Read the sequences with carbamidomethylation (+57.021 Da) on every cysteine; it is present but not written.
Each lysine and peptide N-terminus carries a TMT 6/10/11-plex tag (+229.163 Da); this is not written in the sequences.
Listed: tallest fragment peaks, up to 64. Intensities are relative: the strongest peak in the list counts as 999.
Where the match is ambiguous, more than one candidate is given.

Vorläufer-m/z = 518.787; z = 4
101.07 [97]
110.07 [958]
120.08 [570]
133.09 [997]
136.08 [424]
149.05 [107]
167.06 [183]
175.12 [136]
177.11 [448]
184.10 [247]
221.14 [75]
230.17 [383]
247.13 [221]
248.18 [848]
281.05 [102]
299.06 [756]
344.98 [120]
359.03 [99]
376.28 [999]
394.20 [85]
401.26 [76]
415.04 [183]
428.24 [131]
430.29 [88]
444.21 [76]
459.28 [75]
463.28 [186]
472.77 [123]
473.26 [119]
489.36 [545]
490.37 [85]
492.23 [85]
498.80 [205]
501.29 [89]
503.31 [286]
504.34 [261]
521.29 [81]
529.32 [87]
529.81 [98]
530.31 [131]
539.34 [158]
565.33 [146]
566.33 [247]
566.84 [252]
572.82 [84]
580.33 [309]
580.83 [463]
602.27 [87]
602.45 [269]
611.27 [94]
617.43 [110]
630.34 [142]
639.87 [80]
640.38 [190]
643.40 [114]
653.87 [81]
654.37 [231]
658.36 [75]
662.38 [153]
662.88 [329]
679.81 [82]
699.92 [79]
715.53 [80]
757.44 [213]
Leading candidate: no peptide assigned
Measured neutral mass: 2071.119 Da

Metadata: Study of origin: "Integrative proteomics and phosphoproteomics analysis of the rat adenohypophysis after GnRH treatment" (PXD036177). Derived from Rattus norvegicus. The sample: material: adenohypophysis; multiplexed conditions: negative control and GnRH (gonadorelin) treated. The peptides result from digestion with trypsin. Fragmentation: HCD; instrument: Q Exactive HF.